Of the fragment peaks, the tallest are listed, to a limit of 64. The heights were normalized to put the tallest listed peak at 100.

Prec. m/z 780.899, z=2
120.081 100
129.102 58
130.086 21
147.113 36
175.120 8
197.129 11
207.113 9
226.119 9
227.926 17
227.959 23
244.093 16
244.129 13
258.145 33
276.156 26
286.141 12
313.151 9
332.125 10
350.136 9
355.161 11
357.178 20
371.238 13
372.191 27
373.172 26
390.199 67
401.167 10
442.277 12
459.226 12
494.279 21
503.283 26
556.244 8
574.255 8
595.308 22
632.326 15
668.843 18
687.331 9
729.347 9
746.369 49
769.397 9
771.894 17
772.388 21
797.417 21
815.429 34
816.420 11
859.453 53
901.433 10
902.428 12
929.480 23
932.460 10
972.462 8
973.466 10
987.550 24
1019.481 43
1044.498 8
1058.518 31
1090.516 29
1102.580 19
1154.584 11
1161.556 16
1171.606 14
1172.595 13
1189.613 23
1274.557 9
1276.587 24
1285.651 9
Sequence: (-17.03)-QLFSDKLNEINEK (high)
Molecular formula: C69H109N17O24
Calculated monoisotopic mass: 1559.7831 Da
Intensity explained: 74%
Cleavages seen: 11 of 12
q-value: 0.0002
Measured neutral mass: 1559.783 Da
Residues the ladder does not order: Q1-L2
Annotation: {"120.081": "immonium F", "129.102": "y1-H2O", "130.086": "y1-NH3", "147.113": "y1", "197.129": "a2", "207.113": "b2-H2O", "244.093": "NE internal", "244.129": "DK internal", "258.145": "y2-H2O", "276.156": "y2", "332.125": "FSD-H2O internal", "350.136": "FSD internal", "357.178": "LNE internal", "372.191": "b3", "373.172": "y3-NH3", "390.199": "y3", "459.226": "b4", "494.279": "y8^2", "503.283": "y4", "556.244": "b5-H2O", "574.255": "b5", "595.308": "y10^2", "632.326": "y5", "668.843": "y11^2", "729.347": "y6-NH3", "746.369": "y6", "771.894": "precursor-H2O^2", "772.388": "precursor-NH3^2", "797.417": "b7-H2O", "815.429": "b7", "859.453": "y7", "929.480": "b8", "987.550": "y8", "1058.518": "b9", "1102.580": "y9", "1154.584": "b10-NH3", "1171.606": "b10", "1189.613": "y10", "1285.651": "b11"}

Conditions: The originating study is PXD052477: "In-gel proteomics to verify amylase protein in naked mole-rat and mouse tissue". Organisms in this study: Mus musculus and Heterocephalus glaber. Conditions of this sample: extract: in-gel tryptic digest. Digestion of the proteins employed trypsin. MS2 spectra: HCD, acquired on Orbitrap Exploris 480.